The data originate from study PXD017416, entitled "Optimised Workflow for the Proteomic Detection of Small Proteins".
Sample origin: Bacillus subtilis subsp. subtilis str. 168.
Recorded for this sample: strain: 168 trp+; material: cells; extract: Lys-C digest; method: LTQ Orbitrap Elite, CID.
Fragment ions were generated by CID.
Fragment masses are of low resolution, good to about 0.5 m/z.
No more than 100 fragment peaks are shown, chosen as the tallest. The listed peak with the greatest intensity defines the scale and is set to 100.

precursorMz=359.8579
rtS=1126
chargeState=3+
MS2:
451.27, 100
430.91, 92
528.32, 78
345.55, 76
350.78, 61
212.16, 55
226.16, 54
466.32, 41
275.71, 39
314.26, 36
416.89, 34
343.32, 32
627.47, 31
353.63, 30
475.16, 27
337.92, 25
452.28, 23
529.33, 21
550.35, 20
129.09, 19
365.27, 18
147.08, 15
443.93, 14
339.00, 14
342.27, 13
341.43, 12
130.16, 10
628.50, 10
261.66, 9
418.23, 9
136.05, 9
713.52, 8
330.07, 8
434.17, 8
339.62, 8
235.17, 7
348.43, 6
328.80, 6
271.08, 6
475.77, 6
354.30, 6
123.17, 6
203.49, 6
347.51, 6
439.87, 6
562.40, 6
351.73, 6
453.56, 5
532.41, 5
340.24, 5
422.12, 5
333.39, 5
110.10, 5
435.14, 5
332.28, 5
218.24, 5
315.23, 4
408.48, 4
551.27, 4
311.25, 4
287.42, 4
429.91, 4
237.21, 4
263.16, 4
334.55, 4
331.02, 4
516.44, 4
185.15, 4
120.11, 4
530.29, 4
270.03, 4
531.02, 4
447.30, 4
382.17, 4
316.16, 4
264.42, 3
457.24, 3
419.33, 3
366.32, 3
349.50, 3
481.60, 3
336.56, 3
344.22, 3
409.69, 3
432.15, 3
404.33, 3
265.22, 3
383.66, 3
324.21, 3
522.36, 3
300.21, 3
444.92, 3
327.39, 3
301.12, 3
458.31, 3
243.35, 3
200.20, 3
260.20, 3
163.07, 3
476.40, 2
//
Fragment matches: 451.27 b4 | 430.91 b7^2+ | 528.32 y4 | 226.16 b4^2+ | 466.32 b8^2+ | 275.71 b5^2+ | 314.26 y5^2+ or b3 | 627.47 y5 | 452.28 b4 M+1 | 529.33 y4 M+1 | 550.35 b5 | 129.09 b2^2+ or y1-H2O | 365.27 y3 | 147.08 y1 | 628.50 y5 M+1 | 136.05 imm. Y | 713.52 b6 | 110.10 imm. H | 218.24 y2 | 551.27 b5 M+1 | 120.11 imm. F | 366.32 y3 M+1
Proposed peptide: (carb)-RGGHVYFAK
Assignment confidence: weak, 50%